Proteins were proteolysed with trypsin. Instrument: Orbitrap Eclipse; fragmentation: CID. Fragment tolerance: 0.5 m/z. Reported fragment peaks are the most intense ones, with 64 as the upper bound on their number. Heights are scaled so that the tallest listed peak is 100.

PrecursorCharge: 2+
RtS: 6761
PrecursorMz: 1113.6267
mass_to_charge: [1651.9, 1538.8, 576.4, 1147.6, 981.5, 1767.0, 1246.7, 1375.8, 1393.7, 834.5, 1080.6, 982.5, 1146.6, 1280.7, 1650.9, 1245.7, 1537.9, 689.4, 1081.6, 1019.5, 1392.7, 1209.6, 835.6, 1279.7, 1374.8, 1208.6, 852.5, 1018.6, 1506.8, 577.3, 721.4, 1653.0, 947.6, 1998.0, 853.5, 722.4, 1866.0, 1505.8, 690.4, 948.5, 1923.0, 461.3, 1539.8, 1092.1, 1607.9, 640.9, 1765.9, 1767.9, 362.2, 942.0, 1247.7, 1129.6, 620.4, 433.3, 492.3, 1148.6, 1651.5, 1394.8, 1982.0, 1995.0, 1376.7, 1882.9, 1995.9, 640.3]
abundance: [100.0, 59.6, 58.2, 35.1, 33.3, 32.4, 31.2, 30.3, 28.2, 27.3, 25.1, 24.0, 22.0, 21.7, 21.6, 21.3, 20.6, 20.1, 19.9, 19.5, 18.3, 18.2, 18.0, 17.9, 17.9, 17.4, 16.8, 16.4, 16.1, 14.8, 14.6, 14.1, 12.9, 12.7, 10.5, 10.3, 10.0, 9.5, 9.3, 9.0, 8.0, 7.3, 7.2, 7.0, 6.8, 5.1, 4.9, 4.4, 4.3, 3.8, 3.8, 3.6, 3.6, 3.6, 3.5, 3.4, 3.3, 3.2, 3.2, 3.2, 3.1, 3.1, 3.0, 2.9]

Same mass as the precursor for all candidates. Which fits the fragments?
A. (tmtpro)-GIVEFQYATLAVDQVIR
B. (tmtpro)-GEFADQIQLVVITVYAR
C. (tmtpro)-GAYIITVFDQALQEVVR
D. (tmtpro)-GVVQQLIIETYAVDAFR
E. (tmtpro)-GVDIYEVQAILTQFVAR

E. The counts of b and y ions that match are 3 for A, 2 for B, 2 for C, 5 for D and 23 for E.

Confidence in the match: 99%
Assigned peaks: 362.2 b1 | 433.3 a2 | 461.3 b2 | 492.3 y4 | 576.4 b3 | 577.3 b3 13C | 620.4 y5 | 689.4 b4 | 690.4 b4 13C | 721.4 y6 | 834.5 y7 or b5-H2O | 852.5 b5 | 853.5 b5 13C | 947.6 y8 | 948.5 y8 13C | 981.5 b6 | 982.5 b6 13C | 1018.6 y9 | 1080.6 b7 | 1081.6 b7 13C | 1129.6 y10-NH3 | 1146.6 y10 | 1208.6 b8 | 1245.7 y11 | 1279.7 b9 | 1374.8 y12 | 1375.8 b10-NH3 | 1376.7 b10-NH3 13C | 1392.7 b10 | 1505.8 b11 | 1537.9 y13 | 1650.9 y14 | 1765.9 y15